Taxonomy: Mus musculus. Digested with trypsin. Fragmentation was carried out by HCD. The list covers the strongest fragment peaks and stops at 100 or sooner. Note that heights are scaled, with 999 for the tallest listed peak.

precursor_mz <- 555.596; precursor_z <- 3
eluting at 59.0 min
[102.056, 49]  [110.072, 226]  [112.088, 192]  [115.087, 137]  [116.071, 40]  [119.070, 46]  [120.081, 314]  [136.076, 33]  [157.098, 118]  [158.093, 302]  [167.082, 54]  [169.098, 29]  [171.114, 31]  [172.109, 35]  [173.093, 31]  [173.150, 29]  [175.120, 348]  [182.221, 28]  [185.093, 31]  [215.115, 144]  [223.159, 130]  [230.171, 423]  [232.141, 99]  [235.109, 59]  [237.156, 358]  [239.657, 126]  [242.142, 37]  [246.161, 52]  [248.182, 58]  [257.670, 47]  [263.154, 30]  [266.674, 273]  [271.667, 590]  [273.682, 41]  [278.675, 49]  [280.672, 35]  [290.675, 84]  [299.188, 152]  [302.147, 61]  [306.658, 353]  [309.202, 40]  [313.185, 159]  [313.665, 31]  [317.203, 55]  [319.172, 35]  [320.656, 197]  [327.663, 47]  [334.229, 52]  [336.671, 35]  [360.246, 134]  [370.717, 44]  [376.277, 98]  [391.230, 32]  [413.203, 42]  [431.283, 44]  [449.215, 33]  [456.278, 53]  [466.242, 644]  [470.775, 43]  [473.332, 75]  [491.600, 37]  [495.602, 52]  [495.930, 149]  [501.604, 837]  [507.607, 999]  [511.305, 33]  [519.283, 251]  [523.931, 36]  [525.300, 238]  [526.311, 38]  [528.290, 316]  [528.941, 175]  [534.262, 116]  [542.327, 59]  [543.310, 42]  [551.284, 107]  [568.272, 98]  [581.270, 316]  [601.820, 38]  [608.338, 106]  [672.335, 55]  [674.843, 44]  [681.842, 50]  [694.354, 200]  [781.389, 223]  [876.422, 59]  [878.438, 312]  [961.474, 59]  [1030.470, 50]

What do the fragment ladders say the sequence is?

The precursor, m/z 555.596 with charge state 3+, has neutral mass 1663.766 Da.

y ladder as read from the C-terminus, with water plus a proton (19.018) as the base:
y1 175.120: +156.102 = R
y2 232.141: +57.021 = G
y3 319.172: +87.031 = S
y4 466.242: +147.070 = F
y5 581.270: +115.028 = D
y6 694.354: +113.084 = L/I
y7 781.389: +87.035 = S
y8 878.438: +97.049 = P
The whole peptide (MH+) lies 786.34 above the last y ion, matching residues not identified by this step

Sequence with mass gaps: [786.34]PSLDFSGR. Leu and Ile weigh the same, so both are written L.

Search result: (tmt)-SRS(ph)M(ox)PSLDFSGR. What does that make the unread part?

The gap of 786.34 is (tmt)-SRS(ph)M(ox), calculated 786.330.
Whole peptide: calculated 1663.759 Da, measured 1663.766.

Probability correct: 0.99
Fragment ions: y1 +R 175.120, y2 +G 232.141, y3 +S 319.172, y4 +F 466.242, y5 +D 581.270, y6 +L 694.354, y7 +S 781.389, y8 +P 878.438, b1 +(tmt)-S 317.203, b2(2+) +R 237.156, b3(2+) +S(ph) 320.656, y1-NH3 158.093, y2-NH3 215.115, y3-NH3 302.147, y4-NH3 449.215, y9-CH4SO 961.474, b2-NH3 456.278, b3-H3PO4 542.327, b3-H3PO4(2+) 271.667, b8-H3PO4(2+) 551.284, precursor-CH4SO(3+) 534.262, PSLD internal 413.203, imm. R-NH3 112.088, imm. F 120.081, whole tag 230.171